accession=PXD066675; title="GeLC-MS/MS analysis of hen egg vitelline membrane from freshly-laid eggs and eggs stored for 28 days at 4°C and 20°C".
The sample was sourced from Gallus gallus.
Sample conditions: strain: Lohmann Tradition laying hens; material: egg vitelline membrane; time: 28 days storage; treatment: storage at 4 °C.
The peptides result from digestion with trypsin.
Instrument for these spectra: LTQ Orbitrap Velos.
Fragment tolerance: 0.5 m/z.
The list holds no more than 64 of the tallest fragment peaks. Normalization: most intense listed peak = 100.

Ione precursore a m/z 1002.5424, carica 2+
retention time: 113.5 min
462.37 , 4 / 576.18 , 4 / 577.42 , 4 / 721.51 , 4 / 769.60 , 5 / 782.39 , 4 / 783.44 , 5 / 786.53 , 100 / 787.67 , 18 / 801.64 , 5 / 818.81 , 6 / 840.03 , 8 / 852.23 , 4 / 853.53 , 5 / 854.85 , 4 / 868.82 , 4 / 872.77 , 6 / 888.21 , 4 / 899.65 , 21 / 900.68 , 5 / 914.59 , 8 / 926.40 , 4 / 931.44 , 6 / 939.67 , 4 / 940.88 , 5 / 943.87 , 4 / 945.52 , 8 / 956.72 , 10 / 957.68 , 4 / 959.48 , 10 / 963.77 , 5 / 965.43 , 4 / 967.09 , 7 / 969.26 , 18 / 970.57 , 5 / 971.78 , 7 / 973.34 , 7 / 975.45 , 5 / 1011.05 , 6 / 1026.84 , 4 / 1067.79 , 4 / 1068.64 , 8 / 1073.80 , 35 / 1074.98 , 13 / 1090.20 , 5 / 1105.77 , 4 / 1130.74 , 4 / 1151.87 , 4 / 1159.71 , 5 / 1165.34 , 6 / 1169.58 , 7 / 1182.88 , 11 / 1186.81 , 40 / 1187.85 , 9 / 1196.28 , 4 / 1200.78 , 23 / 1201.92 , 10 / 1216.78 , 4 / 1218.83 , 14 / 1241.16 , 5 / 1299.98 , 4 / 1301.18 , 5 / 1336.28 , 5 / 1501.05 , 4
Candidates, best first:
1. LFQDNSILSSLPLNSLSR - confident
PTMs: none | Precursor mass error: +0.7 ppm | Explained intensity: 55% | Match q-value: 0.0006 | Observed mass: 2003.070 Da
Peak annotations:
- 462.37: y4
- 769.60: y7-NH3
- 786.53: y7
- 787.67: y7 isotope
- 801.64: b7-NH3
- 899.65: y8
- 900.68: y8 isotope
- 914.59: b8-NH3
- 1073.80: y10
- 1074.98: y10 isotope
- 1105.77: b10
- 1186.81: y11
- 1187.85: y11 isotope
- 1200.78: b11-H2O
- 1201.92: b11-H2O isotope
- 1218.83: b11
- 1299.98: y12
- 1501.05: y14